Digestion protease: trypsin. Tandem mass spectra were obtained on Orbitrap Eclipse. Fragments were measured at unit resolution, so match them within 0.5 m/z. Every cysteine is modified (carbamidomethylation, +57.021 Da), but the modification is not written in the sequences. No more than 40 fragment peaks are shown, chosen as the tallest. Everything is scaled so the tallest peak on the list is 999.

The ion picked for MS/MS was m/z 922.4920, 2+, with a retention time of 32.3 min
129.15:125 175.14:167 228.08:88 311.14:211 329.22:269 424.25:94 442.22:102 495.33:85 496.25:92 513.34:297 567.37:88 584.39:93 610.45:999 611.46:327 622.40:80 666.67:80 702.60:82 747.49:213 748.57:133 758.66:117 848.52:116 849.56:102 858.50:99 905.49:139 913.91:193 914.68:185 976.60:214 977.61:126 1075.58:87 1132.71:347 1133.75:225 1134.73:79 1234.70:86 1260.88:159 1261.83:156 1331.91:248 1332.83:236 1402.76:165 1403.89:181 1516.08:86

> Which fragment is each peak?
y(1) +R (175.14); y(6) (610.45); y(7) +H (747.49); y(8) +T (848.52); y(9) +Q (976.60); y(10) +V (1075.58); y(11) +G (1132.71); y(12) +Q (1260.88); y(14) +AA (1402.76); y(15) +L (1516.08); y(15)++ (758.66); b(3) +EAQ (329.22); b(4) +L (442.22); b(6) +AA (584.39); b(12) (1234.70); b(3)-H2O (311.14); b(4)-H2O (424.25); b(5)-NH3 (496.25); b(6)-NH3 (567.37); b(5)-H2O or y(5)-H2O (495.33); b(5) or y(5) (513.34); y(13)++ or b(13)++ (666.67); y(13) or b(13) (1331.91); y(6) M+1 (611.46); y(7) M+1 (748.57); y(9) M+1 (977.61); y(11) M+1 (1133.75); y(12) M+1 (1261.83); y(14) M+1 (1403.89)

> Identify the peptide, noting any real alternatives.
EAQLAAQGVQTHPPAAVR
Confidence: 99%
Next best: nothing close